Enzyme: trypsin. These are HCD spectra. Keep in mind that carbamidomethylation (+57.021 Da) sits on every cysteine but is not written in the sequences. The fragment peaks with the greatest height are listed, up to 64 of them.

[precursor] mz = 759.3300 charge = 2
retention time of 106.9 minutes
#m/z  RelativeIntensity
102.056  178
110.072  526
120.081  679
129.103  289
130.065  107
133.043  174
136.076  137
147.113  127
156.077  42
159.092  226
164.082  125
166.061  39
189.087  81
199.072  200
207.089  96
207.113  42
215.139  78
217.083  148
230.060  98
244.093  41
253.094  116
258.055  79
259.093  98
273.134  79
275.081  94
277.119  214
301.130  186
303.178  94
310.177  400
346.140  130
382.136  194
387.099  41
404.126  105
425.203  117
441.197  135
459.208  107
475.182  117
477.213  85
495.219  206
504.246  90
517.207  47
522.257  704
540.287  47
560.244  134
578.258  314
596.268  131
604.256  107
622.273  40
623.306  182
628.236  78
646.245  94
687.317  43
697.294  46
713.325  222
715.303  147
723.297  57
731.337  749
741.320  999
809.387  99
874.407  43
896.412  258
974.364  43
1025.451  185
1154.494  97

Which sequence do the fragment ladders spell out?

The uncharged mass of the precursor at m/z 759.3300 (2+) is 1516.645 Da.

y-ion ladder, read starting at the C-terminus, from H2O plus a proton (19.018):
y1 147.113: +128.095 = K
y2 310.177: +163.064 = Y
y3 425.203: +115.026 = maybe D
y4 522.257: +97.054 = P
y5 623.306: +101.049 = T
y6 809.387: +186.081 = W
y7 896.412: +87.025 = S
y8 1025.451: +129.039 = E
y9 1154.494: +129.043 = E
MH+ minus the last y ion: 363.16 = a stretch of undetermined residues

What the steps support is (363.16 Da)EESWTP(115.026 Da)YK; they leave the rest open.

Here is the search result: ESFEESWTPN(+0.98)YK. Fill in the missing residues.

- ESF: calculated 363.143, observed 363.16
- N(+0.98): calculated 115.027, observed 115.026
Total: 1516.636 Da calculated, 1516.645 Da from the precursor.

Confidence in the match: 0.99
Labelled peaks:
- 102.056: a1
- 120.081: F immonium
- 129.103: y1-H2O
- 136.076: Y immonium
- 147.113: y1
- 159.092: W immonium
- 189.087: a2
- 199.072: b2-H2O
- 217.083: b2
- 310.177: y2
- 346.140: b3-H2O
- 425.203: y3
- 475.182: b4-H2O
- 504.246: y4-H2O
- 522.257: y4
- 623.306: y5
- 809.387: y6
- 896.412: y7
- 1025.451: y8
- 1154.494: y9